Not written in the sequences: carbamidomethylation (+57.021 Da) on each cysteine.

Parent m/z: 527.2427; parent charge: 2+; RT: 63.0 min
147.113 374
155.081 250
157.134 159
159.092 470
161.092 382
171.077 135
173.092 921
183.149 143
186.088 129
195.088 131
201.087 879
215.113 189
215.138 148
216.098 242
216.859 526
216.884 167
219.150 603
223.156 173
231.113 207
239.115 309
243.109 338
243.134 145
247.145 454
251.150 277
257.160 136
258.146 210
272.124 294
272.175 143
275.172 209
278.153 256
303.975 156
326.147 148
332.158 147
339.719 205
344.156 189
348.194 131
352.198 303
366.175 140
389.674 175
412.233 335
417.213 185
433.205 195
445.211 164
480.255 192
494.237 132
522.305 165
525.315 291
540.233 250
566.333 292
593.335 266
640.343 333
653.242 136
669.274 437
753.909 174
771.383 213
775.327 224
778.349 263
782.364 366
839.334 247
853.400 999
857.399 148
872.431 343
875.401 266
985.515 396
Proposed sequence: AEALEMMMK
Posterior probability: 99%
Molecular formula: C43H76N10O14S3; Precursor mass error: +0.4 ppm; Explained intensity: 28%; Cleavages seen: 6 of 8; Species: Bos taurus; Precursor neutral mass: 1052.471 Da
Labelled peaks:
y1	147.11
y2	278.15
y4	540.23
y5	669.27
y6	782.36
y7	853.40
b2	201.09
b3	272.12
a2	173.09
int ALEM	445.21

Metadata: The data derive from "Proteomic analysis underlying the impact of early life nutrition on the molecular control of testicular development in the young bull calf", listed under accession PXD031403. The sample analysed here came from Bos taurus. Digested with trypsin. Acquired on Q Exactive with HCD.